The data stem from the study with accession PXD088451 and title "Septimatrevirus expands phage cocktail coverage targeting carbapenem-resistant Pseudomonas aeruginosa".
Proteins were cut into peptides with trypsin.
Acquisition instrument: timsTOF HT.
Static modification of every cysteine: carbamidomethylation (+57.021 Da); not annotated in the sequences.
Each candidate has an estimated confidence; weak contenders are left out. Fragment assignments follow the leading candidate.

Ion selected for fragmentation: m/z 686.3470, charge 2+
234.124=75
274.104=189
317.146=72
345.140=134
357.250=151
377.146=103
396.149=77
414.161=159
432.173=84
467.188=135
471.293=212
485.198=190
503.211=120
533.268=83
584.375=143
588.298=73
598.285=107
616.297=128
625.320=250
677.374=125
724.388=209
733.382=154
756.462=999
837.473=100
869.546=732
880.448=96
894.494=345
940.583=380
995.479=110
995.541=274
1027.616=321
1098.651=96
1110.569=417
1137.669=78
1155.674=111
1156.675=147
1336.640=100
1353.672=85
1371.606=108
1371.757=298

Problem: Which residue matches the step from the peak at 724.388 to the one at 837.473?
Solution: Subtraction gives 113.085, which matches the residue mass of leucine or isoleucine (L/I) (113.084).

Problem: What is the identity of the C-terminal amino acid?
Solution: Lysine, written K.

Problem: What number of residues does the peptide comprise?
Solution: 12 residues long.

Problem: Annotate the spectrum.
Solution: 234.124 a2; 377.146 b3; 625.320 y5; 724.388 y6; 837.473 y7; 894.494 y8; 995.541 y9; 1110.569 y10

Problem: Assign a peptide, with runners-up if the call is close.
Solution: NFDTGLVSEVYK
Match probability: 99%
Probably mixed in: SEGASALATINPLK/2 at m/z 686.38, with 274.104 b3; 345.140 b4; 357.250 y3; 432.173 b5; 471.293 y4; 503.211 b6; 584.375 y5; 616.297 b7; 756.462 y7; 869.546 y8; 940.583 y9; 1027.616 y10; 1098.651 y11; 1155.674 y12